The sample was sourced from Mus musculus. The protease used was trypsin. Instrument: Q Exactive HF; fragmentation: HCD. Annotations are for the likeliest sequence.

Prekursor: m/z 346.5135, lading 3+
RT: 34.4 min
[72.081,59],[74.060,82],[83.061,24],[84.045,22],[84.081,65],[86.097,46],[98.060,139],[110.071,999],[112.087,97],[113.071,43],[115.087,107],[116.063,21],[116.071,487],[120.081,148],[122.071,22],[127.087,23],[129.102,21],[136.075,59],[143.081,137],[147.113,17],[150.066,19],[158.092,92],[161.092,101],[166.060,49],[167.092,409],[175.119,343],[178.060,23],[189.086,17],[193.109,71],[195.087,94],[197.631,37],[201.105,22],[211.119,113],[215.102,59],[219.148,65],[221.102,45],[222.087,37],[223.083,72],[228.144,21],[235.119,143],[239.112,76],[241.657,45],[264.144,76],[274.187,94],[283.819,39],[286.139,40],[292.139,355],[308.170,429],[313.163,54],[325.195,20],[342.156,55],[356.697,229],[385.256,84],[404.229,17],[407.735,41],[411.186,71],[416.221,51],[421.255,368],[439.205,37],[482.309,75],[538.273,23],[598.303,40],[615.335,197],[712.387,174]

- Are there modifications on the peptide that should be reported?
  Reportable modification: yes; carbamidomethylation on H5.

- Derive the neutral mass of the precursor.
  Multiplying (m/z − 1.00728) by 3 gives a neutral mass of 1036.519 Da.

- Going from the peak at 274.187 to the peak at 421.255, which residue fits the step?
  The residue mass of phenylalanine (F) is 147.068, which matches the gap of 147.068.

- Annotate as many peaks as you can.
  175.119 → y1 +R
274.187 → y2 +V
421.255 → y3 +F
615.335 → y4 +H[Carbamidomethyl]
308.170 → y4^2+
712.387 → y5 +P
356.697 → y5^2+
283.819 → y6^3+ +H
189.086 → b2 +ST
158.092 → y1-NH3
404.229 → y3-NH3
598.303 → y4-NH3
161.092 → a2
211.119 → internal TH-CO
221.102 → internal TH-H2O
235.119 → internal HP
239.112 → internal TH
264.144 → internal PH[Carbamidomethyl]-CO
292.139 → internal PH[Carbamidomethyl]
342.156 → internal H[Carbamidomethyl]F
439.205 → internal PH[Carbamidomethyl]F
538.273 → internal PH[Carbamidomethyl]FV
72.081 → imm V
74.060 → imm T
110.071 → imm H
112.087 → imm R-NH3
120.081 → imm F

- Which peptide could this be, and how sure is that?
  STHPH[Carbamidomethyl]FVR
Match confidence: 90%
Alternative assignments: none close